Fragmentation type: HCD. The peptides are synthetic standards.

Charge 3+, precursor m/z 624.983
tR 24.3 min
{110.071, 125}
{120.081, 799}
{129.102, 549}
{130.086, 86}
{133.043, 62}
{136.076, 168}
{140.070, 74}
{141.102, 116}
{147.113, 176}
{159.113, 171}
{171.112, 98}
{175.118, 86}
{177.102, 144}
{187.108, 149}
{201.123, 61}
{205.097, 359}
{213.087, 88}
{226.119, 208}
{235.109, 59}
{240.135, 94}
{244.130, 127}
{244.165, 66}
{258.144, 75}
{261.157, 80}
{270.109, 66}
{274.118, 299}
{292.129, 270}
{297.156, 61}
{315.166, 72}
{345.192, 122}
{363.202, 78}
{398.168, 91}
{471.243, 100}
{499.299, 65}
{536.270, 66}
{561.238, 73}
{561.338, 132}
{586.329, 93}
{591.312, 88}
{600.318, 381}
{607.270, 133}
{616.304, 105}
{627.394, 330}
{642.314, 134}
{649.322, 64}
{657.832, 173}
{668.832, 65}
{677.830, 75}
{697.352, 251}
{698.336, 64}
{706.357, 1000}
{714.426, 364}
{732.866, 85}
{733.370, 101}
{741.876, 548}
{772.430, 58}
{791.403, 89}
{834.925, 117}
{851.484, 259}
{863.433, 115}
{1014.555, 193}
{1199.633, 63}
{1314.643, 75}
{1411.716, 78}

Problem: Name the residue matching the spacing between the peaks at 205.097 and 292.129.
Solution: The spacing comes out at 87.032. That corresponds to serine (S), residue mass 87.032.

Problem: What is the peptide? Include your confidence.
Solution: FGSVAPDGQYHSPIRNK
Confidence: 0.99

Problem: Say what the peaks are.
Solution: 147.113: y1+, 261.157: y2+, 627.394: y5+, 714.426: y6+, 851.484: y7+, 1014.555: y8+, 1199.633: y10+, 600.318: y10++, 1314.643: y11+, 657.832: y11++, 1411.716: y12+, 706.357: y12++, 741.876: y13++, 791.403: y14++, 834.925: y15++, 863.433: y16++, 205.097: b2+, 292.129: b3+, 129.102: y1-H2O+, 130.086: y1-NH3+, 244.130: y2-NH3+, 591.312: y10-H2O++, 649.322: y11-NH3++, 697.352: y12-H2O++, 732.866: y13-H2O++, 733.370: y13-NH3++, 274.118: b3-H2O+, 177.102: a2+, 159.113: SV-CO internal, 171.112: VA internal, 187.108: SV internal, 213.087: PD internal, 240.135: SVA-H2O internal, 258.144: SVA internal, 270.109: PDG internal, 315.166: GSVA internal, 398.168: PDGQ internal, 110.071: imm. H, 120.081: imm. F, 136.076: imm. Y

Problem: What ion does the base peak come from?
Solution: The m/z 706.357 peak is y12++, meaning the last 12 residues (PDGQYHSPIRNK), charge 2+.

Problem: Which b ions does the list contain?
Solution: b2 and b3.

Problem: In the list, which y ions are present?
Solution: y1, y2, y5, y6, y7, y8, y10, y11, y12, y13, y14, y15 and y16.

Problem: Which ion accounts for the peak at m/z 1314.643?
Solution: Peak at m/z 1314.643, assigned y11+: the last 11 residues (DGQYHSPIRNK), charge 1+.